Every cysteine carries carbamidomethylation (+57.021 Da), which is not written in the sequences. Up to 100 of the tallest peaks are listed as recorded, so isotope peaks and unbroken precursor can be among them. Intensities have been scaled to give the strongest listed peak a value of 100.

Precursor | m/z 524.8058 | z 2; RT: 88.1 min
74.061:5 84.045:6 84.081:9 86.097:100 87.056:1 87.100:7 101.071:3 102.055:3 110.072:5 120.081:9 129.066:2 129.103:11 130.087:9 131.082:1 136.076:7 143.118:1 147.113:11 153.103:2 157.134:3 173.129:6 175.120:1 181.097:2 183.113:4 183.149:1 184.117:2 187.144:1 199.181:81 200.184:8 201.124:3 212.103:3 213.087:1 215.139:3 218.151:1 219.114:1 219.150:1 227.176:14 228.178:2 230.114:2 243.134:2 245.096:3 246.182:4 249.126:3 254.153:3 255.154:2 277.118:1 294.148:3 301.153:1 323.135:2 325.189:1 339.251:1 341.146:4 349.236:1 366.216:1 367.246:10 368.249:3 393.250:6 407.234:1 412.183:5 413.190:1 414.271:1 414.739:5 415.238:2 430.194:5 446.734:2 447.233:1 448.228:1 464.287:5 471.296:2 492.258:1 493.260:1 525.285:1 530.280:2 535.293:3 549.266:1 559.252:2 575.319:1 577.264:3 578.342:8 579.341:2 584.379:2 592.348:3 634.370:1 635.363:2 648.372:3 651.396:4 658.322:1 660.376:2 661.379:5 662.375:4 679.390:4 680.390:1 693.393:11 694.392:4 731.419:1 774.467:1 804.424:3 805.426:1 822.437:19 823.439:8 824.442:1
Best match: LIETQAFVK - 0.99
Modified residues: none
Error: +0.6 ppm
Bonds covered: 7 of 8
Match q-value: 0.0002
Source protein: Methyl-accepting chemotaxis protein TlpB (tlpB, A0A7K1NYX8)
Protein positions: 350-358
Protein's organism: Helicobacter pylori
Precursor neutral mass: 1047.597 Da
Marked peaks: 74.061 imm T; 84.045 imm E-H2O; 84.081 imm K-NH3; 86.097 imm L/I; 87.100 imm L/I M+1; 101.071 imm Q; 102.055 imm E; 120.081 imm F; 129.103 y1-H2O; 130.087 y1-NH3; 147.113 y1; 199.181 a2; 200.184 a2 M+1; 212.103 internal TQ-H2O; 215.139 internal IE-CO; 219.114 internal AF; 227.176 b2; 228.178 b2 M+1; 230.114 internal TQ; 243.134 internal IE; 246.182 y2; 301.153 internal TQA; 393.250 y3; 430.194 internal ETQA; 464.287 y4; 575.319 y5-NH3; 592.348 y5; 693.393 y6; 694.392 y6 M+1; 804.424 y7-H2O; 805.426 y7-H2O M+1; 822.437 y7; 823.439 y7 M+1; 824.442 y7 M+2

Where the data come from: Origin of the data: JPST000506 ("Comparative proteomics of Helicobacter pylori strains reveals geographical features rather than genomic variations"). The sample: organism: Helicobacter pylori. Protein digestion was performed with trypsin.